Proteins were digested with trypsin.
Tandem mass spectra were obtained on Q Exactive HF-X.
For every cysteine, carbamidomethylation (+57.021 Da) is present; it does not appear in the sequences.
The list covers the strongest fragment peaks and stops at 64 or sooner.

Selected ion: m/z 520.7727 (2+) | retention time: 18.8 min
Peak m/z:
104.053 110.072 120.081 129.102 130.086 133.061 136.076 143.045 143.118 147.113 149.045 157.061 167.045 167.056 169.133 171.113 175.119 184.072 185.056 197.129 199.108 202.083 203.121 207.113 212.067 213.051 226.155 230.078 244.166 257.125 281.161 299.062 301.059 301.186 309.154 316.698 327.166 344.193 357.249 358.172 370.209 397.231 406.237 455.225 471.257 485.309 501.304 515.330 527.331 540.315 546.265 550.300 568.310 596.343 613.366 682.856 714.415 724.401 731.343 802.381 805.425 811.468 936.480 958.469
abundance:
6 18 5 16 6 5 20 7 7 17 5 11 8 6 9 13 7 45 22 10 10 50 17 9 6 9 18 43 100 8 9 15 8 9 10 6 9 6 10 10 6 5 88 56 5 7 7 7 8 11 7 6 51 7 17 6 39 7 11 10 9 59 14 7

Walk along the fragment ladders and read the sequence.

Precursor neutral mass is 1039.531 Da (m/z 520.7727, charge state 2+).

In the y series, reading runs from the C-terminus and begins at water plus a proton (19.018):
y1 147.113: +128.095 = K
y2 244.166: +97.053 = P
y3 357.249: +113.083 = L/I
y4 485.309: +128.060 = Q
y5 613.366: +128.057 = Q
y6 714.415: +101.049 = T
y7 811.468: +97.053 = P
Delta (MH+ - last y): 229.07 = a gap that could be D + N

That gives [gap 229.07]PTQQLPK; these steps do not settle the rest. Any L could be I.

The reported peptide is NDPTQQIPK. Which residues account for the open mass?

Gap 229.07 -> ND (229.070)
Total: 1039.530 Da calculated, 1039.531 Da from the precursor.

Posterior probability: 99%
Matched peaks: 129.102 -> y(1)-H2O, 130.086 -> y(1)-NH3, 147.113 -> y(1), 171.113 -> internal PT-CO, 199.108 -> internal PT, 202.083 -> a(2), 212.067 -> b(2)-H2O, 213.051 -> b(2)-NH3, 226.155 -> y(2)-H2O, 230.078 -> b(2), 244.166 -> y(2), 257.125 -> internal QQ, 309.154 -> internal PTQ-H2O, 327.166 -> internal PTQ, 357.249 -> y(3), 358.172 -> internal TQQ, 370.209 -> internal QQI, 397.231 -> y(7)-H2O^2+, 406.237 -> y(7)^2+, 455.225 -> internal PTQQ, 471.257 -> internal TQQI, 485.309 -> y(4), 568.310 -> internal PTQQI, 596.343 -> y(5)-NH3, 613.366 -> y(5), 714.415 -> y(6), 811.468 -> y(7)